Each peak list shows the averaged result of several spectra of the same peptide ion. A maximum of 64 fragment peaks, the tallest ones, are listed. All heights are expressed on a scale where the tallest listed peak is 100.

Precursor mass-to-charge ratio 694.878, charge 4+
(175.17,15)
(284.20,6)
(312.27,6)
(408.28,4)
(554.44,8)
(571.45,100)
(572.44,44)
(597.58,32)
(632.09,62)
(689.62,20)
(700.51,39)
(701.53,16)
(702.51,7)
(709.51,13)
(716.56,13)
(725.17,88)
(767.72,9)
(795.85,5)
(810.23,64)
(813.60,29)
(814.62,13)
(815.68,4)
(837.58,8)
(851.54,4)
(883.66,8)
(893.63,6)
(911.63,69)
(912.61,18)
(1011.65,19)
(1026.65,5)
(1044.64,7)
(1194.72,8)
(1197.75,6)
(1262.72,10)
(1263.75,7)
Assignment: HVVHVHQNLESPALGFTPLEPSVLR
Est. probability: 0.99
Monoisotopic mass: 2775.4820 Da
Intensity explained: 64%
Backbone bonds with an ion: 11 of 24
Annotation:
* 571.45 = y5
* 725.17 = b13^2
* 810.23 = b15^2
* 700.51 = y6
* 597.58 = b10^2
* 813.60 = y7
* 689.62 = b12^2
* 1011.65 = y9
* 701.53 = y6 isotope
* 175.17 = y1
* 814.62 = y7 isotope
* 709.51 = b6
* 1262.72 = b11-H2O
* 554.44 = b5-H2O or y5-NH3
* 837.58 = b7
* 883.66 = b16^2
* 1197.75 = y11-H2O
* 893.63 = y8-NH3

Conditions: Sample source (organism): Zea mays. Fragmentation type: HCD. The fragment scans are low resolution (about ±0.5 m/z).